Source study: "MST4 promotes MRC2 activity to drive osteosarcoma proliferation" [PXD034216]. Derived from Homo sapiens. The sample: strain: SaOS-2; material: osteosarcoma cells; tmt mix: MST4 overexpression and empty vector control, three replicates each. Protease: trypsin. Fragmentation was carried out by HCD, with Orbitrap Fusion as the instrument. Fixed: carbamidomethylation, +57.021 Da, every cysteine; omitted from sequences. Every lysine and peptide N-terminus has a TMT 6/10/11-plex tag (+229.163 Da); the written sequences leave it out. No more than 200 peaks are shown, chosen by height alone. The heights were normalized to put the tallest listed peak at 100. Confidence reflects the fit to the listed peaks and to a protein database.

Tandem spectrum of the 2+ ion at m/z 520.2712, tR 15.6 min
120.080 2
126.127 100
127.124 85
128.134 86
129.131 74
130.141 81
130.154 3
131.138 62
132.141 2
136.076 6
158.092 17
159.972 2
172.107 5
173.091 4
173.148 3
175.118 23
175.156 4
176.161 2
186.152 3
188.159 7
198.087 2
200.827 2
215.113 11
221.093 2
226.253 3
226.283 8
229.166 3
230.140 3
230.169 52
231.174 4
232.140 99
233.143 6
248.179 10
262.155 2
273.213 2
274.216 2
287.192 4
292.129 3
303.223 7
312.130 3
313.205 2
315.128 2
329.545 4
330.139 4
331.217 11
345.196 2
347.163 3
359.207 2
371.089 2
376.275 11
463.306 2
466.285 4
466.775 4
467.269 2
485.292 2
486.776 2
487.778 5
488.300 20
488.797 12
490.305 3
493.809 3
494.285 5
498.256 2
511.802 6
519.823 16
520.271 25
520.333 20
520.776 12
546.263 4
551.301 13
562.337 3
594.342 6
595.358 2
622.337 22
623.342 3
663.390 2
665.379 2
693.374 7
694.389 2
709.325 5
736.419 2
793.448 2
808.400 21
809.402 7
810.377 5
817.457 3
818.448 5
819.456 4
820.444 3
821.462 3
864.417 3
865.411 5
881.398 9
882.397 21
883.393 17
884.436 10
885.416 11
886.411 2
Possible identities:
- TYGAADGR (secure, 99%)
Molecular formula: C41[13C]4H71N12[15N]O15 | Calculated monoisotopic mass: 1038.5297 Da | Error: -1.8 ppm | Explained intensity: 74% | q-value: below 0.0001 | From protein: Serine/threonine-protein kinase haspin (HASPIN, Q8TF76) | Organism: Homo sapiens
Assignments: reporter ion 126.127 | y2+ 232.140 | reporter ion 128.134 | reporter ion 127.124 | reporter ion 130.141 | reporter ion 129.131 | reporter ion 131.138 | whole tag 230.169 | precursor++ 520.271 | y1+ 175.118 | b4+ 622.337 | b6+ 808.400 | y1-NH3+ 158.092 | b3+ 551.301 | precursor++ M+1 520.776 | b1+ 331.217 | y2-NH3+ 215.113 | a1+ 303.223 | b6+ M+1 809.402 | b5+ 693.374 | imm. Y 136.076 | y2+ M+1 233.143 | a4+ 594.342 | b2+ 494.285 | y7+ 709.325 | whole tag M+1 231.174 | a2+ 466.285 | y6+ 546.263 | y3-NH3+ 330.139 | internal-YGA 292.129 | b4+ M+1 623.342 | y3+ 347.163 | a5+ 665.379 | reporter ion M+1 132.141 | internal-GAAD 315.128 | internal-YG 221.093